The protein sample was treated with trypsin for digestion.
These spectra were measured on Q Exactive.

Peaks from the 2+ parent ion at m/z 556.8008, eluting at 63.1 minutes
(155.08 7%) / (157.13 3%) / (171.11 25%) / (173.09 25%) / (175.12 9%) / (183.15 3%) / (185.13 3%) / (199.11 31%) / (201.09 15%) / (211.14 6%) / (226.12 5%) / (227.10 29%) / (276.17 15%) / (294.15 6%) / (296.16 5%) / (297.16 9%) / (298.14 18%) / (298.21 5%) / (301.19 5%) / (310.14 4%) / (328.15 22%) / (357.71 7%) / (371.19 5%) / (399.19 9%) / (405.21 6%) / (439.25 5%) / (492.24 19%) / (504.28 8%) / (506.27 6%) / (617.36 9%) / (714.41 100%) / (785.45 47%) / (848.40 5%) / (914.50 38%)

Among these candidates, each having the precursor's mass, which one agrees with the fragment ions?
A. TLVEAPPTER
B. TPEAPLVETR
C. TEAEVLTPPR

It's B: TPEAPLVETR. Matched b and y ions per candidate: 3 for A, 13 for B and 2 for C.

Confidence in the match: confident
Interpreted peaks: 175.12 (y1 +R); 276.17 (y2 +T); 405.21 (y3 +E); 504.28 (y4 +V); 617.36 (y5 +L); 714.41 (y6 +P); 357.71 (y6++); 785.45 (y7 +A); 914.50 (y8 +E); 506.27 (y9++ +P); 199.11 (b2 +TP); 328.15 (b3 +E); 399.19 (b4 +A); 310.14 (b3-H2O); 171.11 (a2); 371.19 (a4); 173.09 (int EA-CO); 183.15 (int PL-CO); 201.09 (int EA); 211.14 (int PL); 227.10 (int PE); 298.14 (int PEA)